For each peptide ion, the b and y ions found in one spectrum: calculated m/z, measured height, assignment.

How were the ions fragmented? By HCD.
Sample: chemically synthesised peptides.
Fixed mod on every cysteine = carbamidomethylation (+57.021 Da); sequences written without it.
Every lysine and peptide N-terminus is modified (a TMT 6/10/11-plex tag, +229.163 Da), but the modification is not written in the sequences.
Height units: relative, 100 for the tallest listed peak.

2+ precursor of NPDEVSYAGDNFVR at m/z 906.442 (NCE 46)
175.119 99 y(1)
274.187 13 y(2)
344.213 100 b(1)
421.256 10 y(3)
441.266 9 b(2)
535.299 64 y(4)
556.293 63 b(3)
650.326 3 y(5)
685.335 55 b(4)
707.347 4 y(6)
778.384 5 y(7)
784.404 16 b(5)
871.436 15 b(6)
941.448 3 y(8)
1028.480 4 y(9)
1034.499 2 b(7)
1105.536 1 b(8)
1127.548 2 y(10)
1256.591 4 y(11)

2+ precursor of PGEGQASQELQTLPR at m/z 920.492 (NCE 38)
175.119 47 y(1)
272.172 100 y(2)
327.223 4 b(1)
384.244 40 b(2)
385.256 37 y(3)
486.303 31 y(4)
513.287 90 b(3)
570.308 30 b(4)
614.362 19 y(5)
698.367 67 b(5)
727.446 61 y(6)
728.873 3 y(13)^2+
769.404 59 b(6)
856.436 37 b(7)
984.495 37 b(8)
1071.579 20 y(9)
1113.537 60 b(9)
1142.616 23 y(10)
1226.621 26 b(10)
1270.675 7 y(11)
1327.696 46 y(12)
1354.680 11 b(11)
1455.728 7 b(12)
1456.739 10 y(13)
1513.760 10 y(14)

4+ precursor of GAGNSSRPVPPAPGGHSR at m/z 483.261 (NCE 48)
175.119 20 y(1)
200.109 5 y(3)^2+
228.619 4 y(4)^2+
257.130 5 y(5)^2+
262.151 13 y(2)
287.192 6 b(1)
305.656 14 y(6)^2+
358.229 14 b(2)
399.210 6 y(3)
415.250 14 b(3)
430.233 63 b(7)^2+
456.231 12 y(4)
513.253 65 y(5)
528.293 100 b(9)^2+
529.293 32 b(4)
576.820 6 b(10)^2+
610.306 52 y(6)
616.325 10 b(5)
625.346 5 b(11)^2+
681.343 6 y(7)
703.357 8 b(6)
778.395 4 y(8)

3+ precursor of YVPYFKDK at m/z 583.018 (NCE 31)
376.276 34 y(1)
393.234 27 b(1)
424.784 5 y(3)^2+
491.303 7 y(2)
492.302 42 b(2)
498.318 6 y(4)^2+
579.850 2 y(5)^2+
628.376 100 y(6)^2+
628.876 60 b(6)^2+
677.910 28 y(7)^2+
686.389 37 b(7)^2+
752.418 3 b(4)
848.561 3 y(3)
899.486 2 b(5)
995.629 1 y(4)
1158.692 1 y(5)
1255.745 5 y(6)
1256.744 3 b(6)

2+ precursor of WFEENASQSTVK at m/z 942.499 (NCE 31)
376.276 100 y(1)
416.250 49 b(1)
475.344 12 y(2)
563.318 17 b(2)
576.392 10 y(3)
663.424 32 y(4)
692.361 40 b(3)
791.482 9 y(5)
821.403 44 b(4)
878.514 34 y(6)
935.446 16 b(5)
949.552 11 y(7)
1006.483 37 b(6)
1063.594 32 y(8)
1093.515 13 b(7)
1192.637 28 y(9)
1221.574 14 b(8)
1321.680 15 y(10)
1468.748 38 y(11)
1508.722 26 b(11)

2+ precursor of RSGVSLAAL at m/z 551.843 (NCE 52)
132.102 88 y(1)
203.139 33 y(2)
315.200 17 b(4)^2+
358.716 100 b(5)^2+
386.271 33 b(1)
415.258 16 b(6)^2+
450.777 4 b(7)^2+
473.303 7 b(2)
474.292 1 y(5)
530.325 21 b(3)
629.393 24 b(4)
716.425 53 b(5)
829.509 14 b(6)
900.546 4 b(7)

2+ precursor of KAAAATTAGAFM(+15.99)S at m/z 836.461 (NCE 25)
253.085 31 y(2)
400.154 31 y(3)
486.816 3 b(6)^2+
528.212 10 y(5)
537.340 11 b(7)^2+
572.858 16 b(8)^2+
587.428 6 b(1)
599.249 7 y(6)
601.369 30 b(9)^2+
636.887 89 b(10)^2+
700.297 4 y(7)
710.422 100 b(11)^2+
729.502 7 b(3)
783.939 81 b(12)^2+
800.539 7 b(4)
871.577 10 b(5)
972.624 7 b(6)
1073.672 10 b(7)
1144.709 12 b(8)
1201.730 9 b(9)
1272.768 21 b(10)
1419.836 5 b(11)

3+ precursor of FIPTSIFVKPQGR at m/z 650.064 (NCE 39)
175.119 22 y(1)
232.140 4 y(2)
377.239 100 b(1)
407.758 3 y(5)^2+
457.252 37 y(4)
490.323 77 b(2)
530.827 8 y(7)^2+
587.375 3 b(3)
630.885 4 y(9)^2+
681.409 7 y(10)^2+
688.423 6 b(4)
729.935 44 y(11)^2+
746.471 8 b(9)^2+
775.455 21 b(5)
786.477 9 y(12)^2+
814.510 12 y(5)
888.539 11 b(6)
913.578 15 y(6)
1035.608 7 b(7)
1060.646 20 y(7)
1134.676 4 b(8)
1173.731 8 y(8)
1260.763 10 y(9)
1361.810 5 y(10)
1458.863 22 y(11)

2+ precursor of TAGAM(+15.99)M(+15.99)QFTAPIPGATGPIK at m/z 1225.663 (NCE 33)
331.218 7 b(1)
376.276 36 y(1)
402.255 8 b(2)
459.276 4 b(3)
530.314 11 b(4)
586.413 16 y(3)
643.434 27 y(4)
677.349 5 b(5)
744.482 18 y(5)
815.519 6 y(6)
872.540 4 y(7)
952.443 3 b(7)
969.593 100 y(8)
1082.677 2 y(9)
1099.511 4 b(8)
1179.730 34 y(10)
1200.559 6 b(9)
1250.767 12 y(11)
1271.596 8 b(10)
1351.815 7 y(12)
1481.733 6 b(12)
1498.883 3 y(13)

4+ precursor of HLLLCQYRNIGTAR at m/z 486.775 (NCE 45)
175.119 23 y(1)
184.118 6 b(1)^2+
240.660 2 b(2)^2+
246.156 4 y(2)
347.204 2 y(3)
367.229 100 b(1)
394.230 1 y(7)^2+
404.225 13 y(4)
475.762 2 y(8)^2+
480.313 44 b(2)
517.309 5 y(5)
539.791 3 y(9)^2+
593.397 11 b(3)
619.807 8 y(10)^2+
631.352 10 y(6)
676.349 5 y(11)^2+
706.481 1 b(4)